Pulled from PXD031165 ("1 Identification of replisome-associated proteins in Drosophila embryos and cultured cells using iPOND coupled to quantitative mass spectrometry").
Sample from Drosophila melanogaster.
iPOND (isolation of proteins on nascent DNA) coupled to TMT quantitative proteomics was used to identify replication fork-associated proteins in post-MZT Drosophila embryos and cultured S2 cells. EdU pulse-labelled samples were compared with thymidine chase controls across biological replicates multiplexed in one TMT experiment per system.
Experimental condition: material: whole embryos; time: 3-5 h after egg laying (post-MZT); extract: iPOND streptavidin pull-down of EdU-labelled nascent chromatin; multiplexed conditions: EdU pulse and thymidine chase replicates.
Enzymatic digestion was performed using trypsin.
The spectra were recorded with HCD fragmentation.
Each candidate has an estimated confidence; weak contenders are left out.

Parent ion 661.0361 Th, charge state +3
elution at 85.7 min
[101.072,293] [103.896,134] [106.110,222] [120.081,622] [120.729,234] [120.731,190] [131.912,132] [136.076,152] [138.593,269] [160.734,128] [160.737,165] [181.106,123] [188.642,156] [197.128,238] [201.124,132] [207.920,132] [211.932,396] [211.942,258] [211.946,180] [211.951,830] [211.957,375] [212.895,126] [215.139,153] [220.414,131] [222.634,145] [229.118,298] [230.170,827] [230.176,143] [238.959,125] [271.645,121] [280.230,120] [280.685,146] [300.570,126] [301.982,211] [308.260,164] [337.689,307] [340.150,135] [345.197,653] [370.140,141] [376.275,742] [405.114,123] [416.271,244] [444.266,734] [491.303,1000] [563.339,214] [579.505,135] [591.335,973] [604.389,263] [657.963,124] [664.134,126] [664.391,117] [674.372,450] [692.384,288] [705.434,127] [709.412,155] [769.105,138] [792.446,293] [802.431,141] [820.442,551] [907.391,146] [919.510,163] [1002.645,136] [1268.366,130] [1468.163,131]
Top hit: [+229.1629]-DVFTQVEIDTLDK[+229.1629]
Reliability: 99%
Mods: a TMT 6/10/11-plex tag on the N-terminus and a TMT 6/10/11-plex tag on K13
Molecular formula: C83[13C]8H147N17[15N]2O29
Calculated mass: 1980.0821 Da
Mass error: +2.2 ppm
Cleavages seen: 10 of 12
Order taken from the database: E7-D9
Identified fragments: {"491.303": "y2", "591.335": "b3", "230.170": "intact tag", "376.275": "y1", "444.266": "b2", "345.197": "b1", "120.081": "F immonium", "820.442": "b5", "674.372": "b4-18", "229.118": "int(VE)", "101.072": "Q immonium", "792.446": "a5", "692.384": "b4", "604.389": "y3", "416.271": "a2", "197.128": "int(TL-18)", "563.339": "a3", "919.510": "b6", "188.642": "y1^2+", "215.139": "int(TL)", "802.431": "b5-18", "201.124": "int(VE-28)", "705.434": "y4", "664.391": "a4"}